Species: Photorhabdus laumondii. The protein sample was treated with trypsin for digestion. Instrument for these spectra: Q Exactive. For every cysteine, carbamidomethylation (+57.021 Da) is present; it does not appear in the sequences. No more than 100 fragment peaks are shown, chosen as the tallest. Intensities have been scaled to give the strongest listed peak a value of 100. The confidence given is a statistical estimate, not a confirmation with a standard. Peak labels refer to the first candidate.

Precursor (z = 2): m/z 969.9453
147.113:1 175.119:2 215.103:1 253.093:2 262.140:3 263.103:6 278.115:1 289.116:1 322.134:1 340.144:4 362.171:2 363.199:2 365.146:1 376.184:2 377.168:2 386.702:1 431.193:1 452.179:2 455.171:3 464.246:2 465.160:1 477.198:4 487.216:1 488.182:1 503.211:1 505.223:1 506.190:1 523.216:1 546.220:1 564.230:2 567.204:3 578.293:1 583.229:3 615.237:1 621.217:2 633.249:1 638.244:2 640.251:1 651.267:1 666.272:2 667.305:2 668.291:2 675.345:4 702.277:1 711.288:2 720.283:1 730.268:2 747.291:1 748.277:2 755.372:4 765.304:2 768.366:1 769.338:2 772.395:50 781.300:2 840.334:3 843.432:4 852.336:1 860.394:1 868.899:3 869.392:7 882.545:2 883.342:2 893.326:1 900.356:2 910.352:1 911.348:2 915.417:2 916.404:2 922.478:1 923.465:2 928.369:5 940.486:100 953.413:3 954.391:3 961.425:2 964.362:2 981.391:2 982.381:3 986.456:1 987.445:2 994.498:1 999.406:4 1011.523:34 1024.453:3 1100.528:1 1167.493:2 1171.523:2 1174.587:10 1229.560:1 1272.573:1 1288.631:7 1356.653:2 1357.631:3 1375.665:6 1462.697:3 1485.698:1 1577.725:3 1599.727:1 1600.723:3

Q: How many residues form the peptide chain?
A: 18 amino acid residues.

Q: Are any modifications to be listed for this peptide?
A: No, nothing to report.

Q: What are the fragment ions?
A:
y(1): 175.12
y(3): 363.20
y(4): 464.25
y(5): 578.29
y(6): 675.35
y(7): 772.40
y(8): 843.43
y(9): 940.49
y(10): 1011.52
y(11): 1174.59
y(12): 1288.63
y(13): 1375.67
y(14): 1462.70
y(15): 1577.73
b(2): 263.10
b(3): 362.17
b(4): 477.20
b(5): 564.23
b(6): 651.27
b(7): 765.30
b(8): 928.37
b(9): 999.41
b(11): 1167.49
y(7)-NH3: 755.37
y(9)-H2O: 922.48
y(9)-NH3: 923.47
y(10)-NH3: 994.50
b(5)-H2O: 546.22
b(6)-H2O: 633.25
b(7)-H2O: 747.29
b(7)-NH3: 748.28
b(8)-H2O: 910.35
b(8)-NH3: 911.35
b(9)-H2O: 981.39
b(9)-NH3: 982.38
parent-NH3++: 961.43
internal DV: 215.10
internal NY: 278.12
internal SSN: 289.12
internal SNY: 365.15
internal SSNY: 452.18

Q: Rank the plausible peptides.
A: FDVDSSNYAPAPPNTSTR
ID confidence: 99%

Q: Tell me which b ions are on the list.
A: b2, b3, b4, b5, b6, b7, b8, b9 and b11.

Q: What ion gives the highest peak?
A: The ion at m/z 940.486 is y(9), corresponding to the last 9 residues (PAPPNTSTR), charge 1+.

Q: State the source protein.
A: Stability determinant domain-containing protein (GPY51_07960, A0A6L9JM21), residues 73 to 90.